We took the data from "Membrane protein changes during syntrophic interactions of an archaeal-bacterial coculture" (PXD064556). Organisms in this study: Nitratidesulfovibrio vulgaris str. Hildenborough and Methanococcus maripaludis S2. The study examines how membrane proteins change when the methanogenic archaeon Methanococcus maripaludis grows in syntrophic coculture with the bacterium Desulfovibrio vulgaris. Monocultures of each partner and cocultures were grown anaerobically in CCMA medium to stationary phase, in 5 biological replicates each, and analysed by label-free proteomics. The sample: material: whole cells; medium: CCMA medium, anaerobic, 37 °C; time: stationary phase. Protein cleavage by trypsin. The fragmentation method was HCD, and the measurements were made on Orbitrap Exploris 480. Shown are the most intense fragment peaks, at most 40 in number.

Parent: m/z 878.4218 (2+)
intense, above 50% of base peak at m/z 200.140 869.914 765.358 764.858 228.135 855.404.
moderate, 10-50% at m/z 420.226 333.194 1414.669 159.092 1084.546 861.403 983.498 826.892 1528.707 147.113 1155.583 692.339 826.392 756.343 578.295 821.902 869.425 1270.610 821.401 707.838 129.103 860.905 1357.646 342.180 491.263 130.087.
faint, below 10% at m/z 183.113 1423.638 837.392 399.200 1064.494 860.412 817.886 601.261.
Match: NLNGSDATKYNSASWK - near certain
Modifications: none | Molecular formula: C75H114N22O27 | Monoisotopic mass: 1754.8224 Da | Precursor error: +3.8 ppm | Explained intensity: 86% | Bond coverage: 15 of 15 | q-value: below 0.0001 | Protein match: Porin (DVU_0799, Q72DY0) | Position in protein: 210-225
Fragment annotation: 129.103 (y1-H2O); 130.087 (y1-NH3); 147.113 (y1); 159.092 (imm. W); 200.140 (a2); 228.135 (b2); 333.194 (y2); 342.180 (b3); 399.200 (b4); 420.226 (y3); 491.263 (y4); 578.295 (y5); 601.261 (b6); 692.339 (y6); 707.838 (y13++); 756.343 (y14-NH3++); 764.858 (y14++); 765.358 (y14++ isotope); 821.401 (y15++); 821.902 (y15++ isotope); 837.392 (y7-H2O); 855.404 (y7); 869.914 (p-NH3++); 983.498 (y8); 1084.546 (y9); 1155.583 (y10); 1270.610 (y11); 1357.646 (y12); 1414.669 (y13); 1423.638 (b14); 1528.707 (y14)